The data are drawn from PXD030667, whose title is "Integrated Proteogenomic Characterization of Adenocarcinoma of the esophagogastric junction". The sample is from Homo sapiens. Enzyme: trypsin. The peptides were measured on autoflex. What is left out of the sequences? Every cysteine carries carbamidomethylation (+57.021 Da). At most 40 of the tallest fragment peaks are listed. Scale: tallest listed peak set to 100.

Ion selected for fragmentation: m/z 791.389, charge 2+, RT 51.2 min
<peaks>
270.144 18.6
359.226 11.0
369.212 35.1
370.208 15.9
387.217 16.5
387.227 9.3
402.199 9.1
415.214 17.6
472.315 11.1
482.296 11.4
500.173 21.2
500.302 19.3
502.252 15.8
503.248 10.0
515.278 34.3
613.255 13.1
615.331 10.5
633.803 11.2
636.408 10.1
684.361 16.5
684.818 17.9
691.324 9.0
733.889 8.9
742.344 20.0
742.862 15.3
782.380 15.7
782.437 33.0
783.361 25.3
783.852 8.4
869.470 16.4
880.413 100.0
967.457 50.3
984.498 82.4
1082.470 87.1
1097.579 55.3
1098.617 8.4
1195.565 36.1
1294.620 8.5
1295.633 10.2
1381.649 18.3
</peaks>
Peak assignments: 500.173 -> y4, 613.255 -> y5 +L, 783.361 -> y7 +GI, 880.413 -> y8 +P, 1082.470 -> y10 +DS, 1195.565 -> y11 +I, 1294.620 -> y12 +V, 1381.649 -> y13 +S, 691.324 -> y13 2+, 387.227 -> b4, 500.302 -> b5 +I, 615.331 -> b6 +D, 402.199 -> y4-H3PO4, 515.278 -> y5-H3PO4, 782.437 -> y8-H3PO4, 869.470 -> y9-H3PO4, 984.498 -> y10-H3PO4, 1097.579 -> y11-H3PO4, 270.144 -> b3-H2O, 369.212 -> b4-H2O, 482.296 -> b5-H2O, 359.226 -> a4, 782.380 -> precursor-H2O 2+, 415.214 -> internal SVID, 1295.633 -> y12 M+1
Call: SISVIDSPGILS[Phospho]GEK
Confidence: 0.99
Share of listed intensity explained: 75%
Precursor neutral mass: 1580.763 Da
Order not fixed by the main ion series: S1-I2, G9-I10, S12-K15